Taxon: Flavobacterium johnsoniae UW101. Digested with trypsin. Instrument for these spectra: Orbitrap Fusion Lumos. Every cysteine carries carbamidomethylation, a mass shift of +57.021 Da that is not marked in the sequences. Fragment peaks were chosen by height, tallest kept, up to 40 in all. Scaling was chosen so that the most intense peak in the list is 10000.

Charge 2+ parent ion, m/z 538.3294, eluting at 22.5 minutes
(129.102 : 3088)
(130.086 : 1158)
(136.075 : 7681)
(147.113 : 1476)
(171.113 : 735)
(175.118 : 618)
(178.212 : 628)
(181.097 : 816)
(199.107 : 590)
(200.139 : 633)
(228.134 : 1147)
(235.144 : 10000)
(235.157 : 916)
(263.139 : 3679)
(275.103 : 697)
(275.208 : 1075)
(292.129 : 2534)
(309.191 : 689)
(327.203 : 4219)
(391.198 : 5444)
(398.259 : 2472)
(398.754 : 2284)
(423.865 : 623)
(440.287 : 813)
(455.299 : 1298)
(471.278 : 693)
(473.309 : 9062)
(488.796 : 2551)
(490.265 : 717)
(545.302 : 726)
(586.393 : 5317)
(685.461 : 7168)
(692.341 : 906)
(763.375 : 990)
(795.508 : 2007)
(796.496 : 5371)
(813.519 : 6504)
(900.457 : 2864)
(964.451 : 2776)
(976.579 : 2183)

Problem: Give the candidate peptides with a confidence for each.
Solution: VYQVLPTKK
Reliability: 99%
Competing matches: none

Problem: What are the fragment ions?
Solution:
y1 147.113
y2 275.208
y4 473.309
y5 586.393
y6 685.461
y7 813.519
y8 976.579
y8^2+ 488.796
b2 263.139
b3 391.198
b4 490.265
y1-18 129.102
y1-17 130.086
y4-18 455.299
y7-18 795.508
y7-17 796.496
y7-18^2+ 398.259
y7-17^2+ 398.754
a2 235.144
int(PT-18) 181.097
int(PT) 199.107
int(YQ) 292.129
int(PTK-18) 309.191
int(PTK) 327.203
int(LPTK) 440.287
Imm-Y 136.075
Likely co-fragmented peptide: IGGSAM(ox)DAIAR, charge 2, m/z 539.27; its peaks: b2 171.113, y1 175.118, b3 228.134, y5 545.302, y6 692.341, y7 763.375, y10 964.451